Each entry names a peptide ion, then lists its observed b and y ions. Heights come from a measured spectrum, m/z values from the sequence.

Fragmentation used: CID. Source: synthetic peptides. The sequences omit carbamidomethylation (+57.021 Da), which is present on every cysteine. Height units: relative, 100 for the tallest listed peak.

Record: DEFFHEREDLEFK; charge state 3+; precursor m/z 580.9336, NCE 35
212.12 ... 1 y3++,
245.08 ... 12 b2,
294.18 ... 26 y2,
326.17 ... 1 y5++,
392.15 ... 4 b3,
403.16 ... 1 b6++,
423.22 ... 1 y3,
468.74 ... 3 y7++,
481.21 ... 3 b7++,
533.26 ... 10 y8++,
536.31 ... 26 y4,
539.21 ... 1 b4,
545.73 ... 4 b8++,
601.79 ... 25 y9++,
603.25 ... 11 b9++,
651.33 ... 3 y5,
659.79 ... 6 b10++,
675.33 ... 48 y10++,
676.27 ... 10 b5,
724.31 ... 92 b11++,
748.86 ... 100 y11++,
780.38 ... 1 y6,
797.84 ... 5 b12++,
805.32 ... 2 b6,
813.38 ... 1 y12++,
936.48 ... 1 y7,
961.42 ... 1 b7,
1065.52 ... 1 y8,
1090.46 ... 1 b8,
1205.49 ... 1 b9,
1318.57 ... 1 b10,
1447.61 ... 1 b11

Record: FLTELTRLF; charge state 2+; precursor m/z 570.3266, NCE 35
166.09 ... 6 y1,
261.16 ... 32 b2,
279.17 ... 25 y2,
362.21 ... 13 b3,
389.73 ... 1 y6++,
431.25 ... 48 b7++,
435.27 ... 27 y3,
440.25 ... 21 y7++,
487.79 ... 54 b8++,
491.25 ... 11 b4,
496.79 ... 2 y8++,
536.32 ... 55 y4,
604.33 ... 18 b5,
649.40 ... 33 y5,
705.38 ... 10 b6,
778.45 ... 23 y6,
861.48 ... 56 b7,
879.49 ... 100 y7,
974.57 ... 52 b8,
992.58 ... 2 y8

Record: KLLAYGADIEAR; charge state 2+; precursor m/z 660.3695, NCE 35
242.19 ... 5 b2,
246.16 ... 28 y2,
355.27 ... 6 b3,
375.20 ... 4 y3,
426.31 ... 25 b4,
447.72 ... 3 y8++,
473.27 ... 1 b9++,
483.24 ... 2 y9++,
488.28 ... 43 y4,
539.78 ... 6 y10++,
573.31 ... 2 b11++,
589.37 ... 38 b5,
596.32 ... 7 y11++,
603.31 ... 14 y5,
646.39 ... 8 b6,
674.35 ... 14 y6,
717.43 ... 6 b7,
731.37 ... 100 y7,
832.46 ... 39 b8,
894.43 ... 82 y8,
945.54 ... 6 b9,
965.47 ... 67 y9,
1074.58 ... 46 b10,
1078.55 ... 76 y10,
1145.62 ... 4 b11,
1191.64 ... 33 y11

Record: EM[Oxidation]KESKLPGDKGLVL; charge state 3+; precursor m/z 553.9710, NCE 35
203.09 ... 1 b3++,
231.17 ... 4 y2,
265.19 ... 1 y5++,
277.09 ... 1 b2,
311.13 ... 1 b5++,
344.25 ... 1 y3,
351.21 ... 1 y7++,
375.18 ... 1 b6++,
399.74 ... 100 y8++,
401.28 ... 1 y4,
405.18 ... 4 b3,
431.72 ... 6 b7++,
456.28 ... 29 y9++,
480.25 ... 2 b8++,
508.76 ... 1 b9++,
520.33 ... 2 y10++,
529.37 ... 3 y5,
534.22 ... 3 b4,
563.85 ... 6 y11++,
566.27 ... 1 b10++,
621.25 ... 4 b5,
628.37 ... 6 y12++,
630.32 ... 1 b11++,
644.40 ... 2 y6,
658.83 ... 1 b12++,
692.41 ... 13 y13++,
701.42 ... 7 y7,
715.37 ... 5 b13++,
749.35 ... 5 b6,
764.91 ... 36 b14++,
765.93 ... 5 y14++,
798.47 ... 60 y8,
862.43 ... 9 b7,
911.56 ... 3 y9,
959.49 ... 1 b8,
1016.51 ... 1 b9,
1126.68 ... 1 y11,
1255.73 ... 1 y12

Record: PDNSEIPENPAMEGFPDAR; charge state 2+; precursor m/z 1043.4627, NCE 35
327.13 ... 8 b3,
361.18 ... 1 y3,
414.16 ... 4 b4,
458.24 ... 17 y4,
497.23 ... 2 y9++,
543.20 ... 20 b5,
602.77 ... 2 y11++,
605.30 ... 2 y5,
656.29 ... 40 b6,
662.33 ... 17 y6,
667.30 ... 3 y12++,
715.82 ... 2 y13++,
753.34 ... 3 b7,
772.36 ... 4 y14++,
791.37 ... 13 y7,
880.40 ... 3 y16++,
882.38 ... 6 b8,
922.41 ... 8 y8,
937.42 ... 4 y17++,
993.45 ... 2 y9,
996.43 ... 12 b9,
1090.50 ... 24 y10,
1093.48 ... 3 b10,
1164.52 ... 2 b11,
1204.54 ... 9 y11,
1295.56 ... 3 b12,
1333.58 ... 3 y12,
1424.60 ... 4 b13,
1430.64 ... 100 y13,
1481.62 ... 1 b14,
1543.72 ... 4 y14,
1628.69 ... 7 b15,
1672.76 ... 1 y15,
1725.74 ... 1 b16,
1759.80 ... 1 y16,
1840.77 ... 2 b17

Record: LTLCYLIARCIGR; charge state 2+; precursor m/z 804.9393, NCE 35
232.14 ... 2 y2,
328.22 ... 4 b3,
345.22 ... 13 y3,
366.70 ... 2 y6++,
423.24 ... 4 y7++,
479.78 ... 5 y8++,
488.25 ... 12 b4,
505.26 ... 47 y4,
552.82 ... 4 b9++,
561.32 ... 15 y9++,
632.83 ... 9 b10++,
641.33 ... 22 y10++,
651.32 ... 12 b5,
661.36 ... 8 y5,
689.37 ... 19 b11++,
697.87 ... 38 y11++,
717.88 ... 5 b12++,
732.39 ... 17 y6,
748.40 ... 21 y12++,
764.40 ... 14 b6,
845.48 ... 10 y7,
877.49 ... 5 b7,
948.52 ... 4 b8,
958.56 ... 7 y8,
1104.62 ... 100 b9,
1121.62 ... 7 y9,
1264.65 ... 57 b10,
1281.66 ... 4 y10,
1377.74 ... 29 b11,
1394.74 ... 1 y11,
1434.76 ... 37 b12,
1495.79 ... 1 y12

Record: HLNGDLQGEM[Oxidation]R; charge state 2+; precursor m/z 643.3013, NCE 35
251.15 ... 42 b2,
269.12 ... 1 b5++,
322.15 ... 8 y2,
365.19 ... 3 b3,
375.18 ... 1 y6++,
389.70 ... 1 b7++,
418.21 ... 1 b8++,
422.21 ... 2 b4,
451.20 ... 1 y3,
461.21 ... 1 y8++,
482.73 ... 1 b9++,
508.22 ... 12 y4,
518.23 ... 1 y9++,
537.24 ... 24 b5,
556.25 ... 1 b10++,
574.77 ... 8 y10++,
636.28 ... 7 y5,
650.33 ... 3 b6,
749.36 ... 30 y6,
778.38 ... 9 b7,
835.41 ... 1 b8,
864.39 ... 4 y7,
921.41 ... 29 y8,
964.45 ... 16 b9,
1035.45 ... 100 y9,
1111.48 ... 2 b10,
1148.54 ... 14 y10

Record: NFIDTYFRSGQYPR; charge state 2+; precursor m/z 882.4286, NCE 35
262.12 ... 1 b2,
272.17 ... 1 y2,
375.20 ... 2 b3,
432.23 ... 1 y7++,
435.24 ... 1 y3,
490.23 ... 1 b4,
505.76 ... 1 y8++,
529.26 ... 1 b8++,
563.29 ... 1 y4,
572.77 ... 1 b9++,
587.29 ... 2 y9++,
591.28 ... 1 b5,
601.29 ... 1 b10++,
620.32 ... 5 y5,
637.82 ... 100 y10++,
665.31 ... 1 b11++,
695.33 ... 4 y11++,
707.35 ... 10 y6,
746.85 ... 1 b12++,
751.87 ... 2 y12++,
754.34 ... 1 b6,
795.37 ... 1 b13++,
825.41 ... 2 y13++,
863.45 ... 1 y7,
901.41 ... 1 b7,
1010.52 ... 1 y8,
1057.51 ... 3 b8,
1144.54 ... 1 b9,
1173.58 ... 1 y9,
1201.56 ... 1 b10,
1274.63 ... 1 y10,
1329.62 ... 5 b11,
1389.65 ... 1 y11,
1492.69 ... 5 b12,
1502.74 ... 1 y12,
1589.74 ... 1 b13

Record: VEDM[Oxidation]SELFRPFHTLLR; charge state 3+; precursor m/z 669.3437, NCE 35
201.15 ... 15 y3++,
229.12 ... 24 b2,
251.67 ... 1 y4++,
288.20 ... 1 y2,
320.20 ... 4 y5++,
344.15 ... 13 b3,
401.29 ... 4 y3,
442.26 ... 13 y7++,
491.18 ... 8 b4,
502.33 ... 14 y4,
520.31 ... 62 y8++,
562.26 ... 16 b9++,
578.21 ... 6 b5,
593.85 ... 100 y9++,
639.39 ... 37 y5,
650.39 ... 91 y10++,
684.32 ... 3 b11++,
707.26 ... 7 b6,
714.91 ... 52 y11++,
752.85 ... 13 b12++,
786.46 ... 4 y6,
803.37 ... 11 b13++,
820.34 ... 10 b7,
831.94 ... 83 y13++,
859.91 ... 7 b14++,
883.51 ... 25 y7,
967.41 ... 6 b8,
1039.62 ... 1 y8,
1123.51 ... 5 b9,
1220.56 ... 1 b10,
1299.77 ... 1 y10

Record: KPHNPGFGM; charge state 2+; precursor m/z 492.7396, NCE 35
150.06 ... 4 y1,
207.08 ... 14 y2,
226.15 ... 80 b2,
239.13 ... 1 b4++,
316.17 ... 3 b6++,
354.15 ... 9 y3,
363.21 ... 20 b3,
380.17 ... 3 y7++,
389.70 ... 37 b7++,
411.17 ... 4 y4,
418.21 ... 37 b8++,
428.69 ... 8 y8++,
477.26 ... 49 b4,
508.22 ... 93 y5,
574.31 ... 3 b5,
622.27 ... 24 y6,
631.33 ... 11 b6,
759.32 ... 100 y7,
778.40 ... 34 b7,
835.42 ... 10 b8,
856.38 ... 7 y8

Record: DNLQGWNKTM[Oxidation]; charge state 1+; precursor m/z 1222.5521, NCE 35
343.16 ... 1 b3,
395.20 ... 6 y3,
471.22 ... 2 b4,
509.24 ... 14 y4,
528.24 ... 2 b5,
695.32 ... 6 y5,
714.32 ... 9 b6,
752.34 ... 25 y6,
828.36 ... 12 b7,
880.40 ... 4 y7,
956.46 ... 11 b8,
993.48 ... 11 y8,
1057.51 ... 81 b9,
1107.53 ... 100 y9

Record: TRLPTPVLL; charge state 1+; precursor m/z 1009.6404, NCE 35
344.25 ... 1 y3,
371.24 ... 17 b3,
441.31 ... 44 y4,
468.29 ... 1 b4,
542.35 ... 3 y5,
569.34 ... 16 b5,
639.41 ... 35 y6,
666.39 ... 2 b6,
752.49 ... 30 y7,
765.46 ... 25 b7,
878.55 ... 100 b8,
908.59 ... 13 y8

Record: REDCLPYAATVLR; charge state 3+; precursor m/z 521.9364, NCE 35
175.12 ... 2 y1,
201.09 ... 1 b3++,
244.66 ... 2 y4++,
280.18 ... 2 y5++,
281.11 ... 2 b4++,
286.15 ... 1 b2,
288.20 ... 12 y2,
315.70 ... 4 y6++,
337.65 ... 14 b5++,
386.18 ... 30 b6++,
387.27 ... 16 y3,
397.23 ... 1 y7++,
401.18 ... 1 b3,
445.76 ... 93 y8++,
467.71 ... 36 b7++,
488.32 ... 31 y4,
502.30 ... 10 y9++,
503.23 ... 100 b8++,
538.75 ... 45 b9++,
559.36 ... 43 y5,
561.21 ... 32 b4,
589.27 ... 28 b10++,
630.39 ... 39 y6,
638.80 ... 9 b11++,
674.29 ... 93 b5,
695.35 ... 9 b12++,
704.35 ... 1 y12++,
771.35 ... 1 b6,
793.46 ... 9 y7,
890.51 ... 29 y8,
934.41 ... 11 b7,
1003.59 ... 1 y9,
1005.45 ... 3 b8,
1076.48 ... 1 b9